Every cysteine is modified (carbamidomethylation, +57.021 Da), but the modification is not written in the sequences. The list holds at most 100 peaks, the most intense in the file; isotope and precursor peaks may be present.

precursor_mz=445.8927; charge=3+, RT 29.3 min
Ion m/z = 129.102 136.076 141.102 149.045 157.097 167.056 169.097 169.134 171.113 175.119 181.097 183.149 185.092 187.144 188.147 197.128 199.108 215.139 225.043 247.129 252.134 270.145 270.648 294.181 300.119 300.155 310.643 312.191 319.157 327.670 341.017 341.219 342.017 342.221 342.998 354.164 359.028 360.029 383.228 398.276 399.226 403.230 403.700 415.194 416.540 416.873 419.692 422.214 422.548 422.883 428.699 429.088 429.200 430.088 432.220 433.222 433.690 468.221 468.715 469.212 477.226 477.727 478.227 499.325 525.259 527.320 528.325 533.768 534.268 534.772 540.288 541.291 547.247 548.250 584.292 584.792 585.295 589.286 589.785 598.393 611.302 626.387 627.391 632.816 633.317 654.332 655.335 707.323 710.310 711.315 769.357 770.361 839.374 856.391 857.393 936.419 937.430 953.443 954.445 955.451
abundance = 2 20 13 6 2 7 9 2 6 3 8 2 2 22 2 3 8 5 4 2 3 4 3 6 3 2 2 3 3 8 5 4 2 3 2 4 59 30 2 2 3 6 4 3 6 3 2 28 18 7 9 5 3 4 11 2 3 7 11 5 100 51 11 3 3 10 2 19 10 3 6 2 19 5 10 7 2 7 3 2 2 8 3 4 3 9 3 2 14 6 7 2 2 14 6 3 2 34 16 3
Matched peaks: [(247.129, "y2 +VE"), (403.230, "y3 +R"), (540.288, "y4 +H"), (654.332, "y5 +N"), (327.670, "y5 2+"), (769.357, "y6 +D"), (856.391, "y7 +S"), (428.699, "y7 2+"), (953.443, "y8 +P"), (477.226, "y8 2+"), (533.768, "y9 2+ +L"), (584.292, "y10 2+ +T"), (632.816, "y11 2+ +P"), (422.214, "y11 3+"), (169.097, "b2 +AP"), (270.145, "b3 +T"), (383.228, "b4 +L"), (319.157, "y5-NH3 2+"), (419.692, "y7-H2O 2+"), (936.419, "y8-NH3"), (468.221, "y8-H2O 2+"), (468.715, "y8-NH3 2+"), (525.259, "y9-NH3 2+"), (252.134, "b3-H2O"), (141.102, "a2"), (157.097, "internal PS-CO"), (171.113, "internal PT-CO"), (181.097, "internal PT-H2O"), (185.092, "internal PS"), (187.144, "internal TL-CO"), (197.128, "internal TL-H2O"), (199.108, "internal PT"), (215.139, "internal TL"), (294.181, "internal PTL-H2O"), (300.119, "internal PSD"), (312.191, "internal PTL"), (399.226, "internal TLPS"), (611.302, "internal PTLPSD"), (707.323, "internal PSDNHR"), (188.147, "internal TL-CO 13C"), (422.548, "y11 3+ 13C"), (422.883, "y11 3+ 13C2"), (429.200, "y7 2+ 13C"), (477.727, "y8 2+ 13C"), (478.227, "y8 2+ 13C2"), (534.268, "y9 2+ 13C"), (534.772, "y9 2+ 13C2"), (541.291, "y4 13C"), (584.792, "y10 2+ 13C"), (585.295, "y10 2+ 13C2"), (633.317, "y11 2+ 13C"), (655.335, "y5 13C"), (770.361, "y6 13C"), (857.393, "y7 13C"), (937.430, "y8-NH3 13C"), (954.445, "y8 13C"), (955.451, "y8 13C2")]
ID: APTLPSDNHRVE (prob. 99%)
Modifications: none; Monoisotopic mass: 1334.6579 Da; Mass error: -1.2 ppm; Explained intensity: 65%; Measured neutral mass: 1334.656 Da; Order not shown by the fragments: V11-E12

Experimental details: Taxon: Homo sapiens. For these spectra the fragmentation method was HCD.